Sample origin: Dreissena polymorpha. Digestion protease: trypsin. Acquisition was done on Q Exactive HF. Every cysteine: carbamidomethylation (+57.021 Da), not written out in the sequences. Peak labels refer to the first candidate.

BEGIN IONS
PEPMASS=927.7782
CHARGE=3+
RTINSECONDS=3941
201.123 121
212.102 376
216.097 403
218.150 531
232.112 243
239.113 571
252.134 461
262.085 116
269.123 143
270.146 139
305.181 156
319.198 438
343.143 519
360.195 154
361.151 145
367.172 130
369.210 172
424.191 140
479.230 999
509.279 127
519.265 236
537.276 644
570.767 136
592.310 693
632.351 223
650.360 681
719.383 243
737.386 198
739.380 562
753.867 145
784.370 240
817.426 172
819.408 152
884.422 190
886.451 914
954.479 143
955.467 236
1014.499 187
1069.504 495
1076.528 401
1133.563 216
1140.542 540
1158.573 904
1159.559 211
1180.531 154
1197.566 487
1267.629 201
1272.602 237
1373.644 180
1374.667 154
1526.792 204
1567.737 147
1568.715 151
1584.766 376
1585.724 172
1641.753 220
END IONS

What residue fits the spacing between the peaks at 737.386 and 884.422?
The difference is 147.036, which corresponds to methionine (M) with oxidation, residue mass 147.035.

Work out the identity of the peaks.
ion	m/z
y(2)-NH3	201.123
internal PN	212.102
internal NT	216.097
y(2)	218.150
b(2)	239.113
internal CT	262.085
internal GPN	269.123
y(3)	319.198
b(8)-H2O++	360.195
b(4)	367.172
b(5)	424.191
y(4)	479.230
a(6)	509.279
b(6)-H2O	519.265
b(6)	537.276
b(12)++	570.767
y(5)	592.310
b(7)-H2O	632.351
b(7)	650.360
b(8)-H2O	719.383
b(8)	737.386
y(6)	739.380
y(14)-NH3++	784.370
b(9)	884.422
y(7)	886.451
b(10)	955.467
y(8)	1014.499
b(11)	1069.504
b(13)-CH4SO	1133.563
b(12)	1140.542
y(10)	1158.573
b(13)-NH3	1180.531
b(13)	1197.566
y(11)	1272.602
y(12)	1373.644
y(14)-NH3	1567.737
y(14)	1584.766
y(15)	1641.753

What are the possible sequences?
HTGAGILSM[Oxidation]ANAGPNTNGSQFFLCTAK
Chance of being right: 99%

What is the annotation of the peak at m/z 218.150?
At m/z 218.150: y(2), corresponding to the last 2 residues (AK), charge 1+.

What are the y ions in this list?
y2, y3, y4, y5, y6, y7, y8, y10, y11, y12, y14 and y15.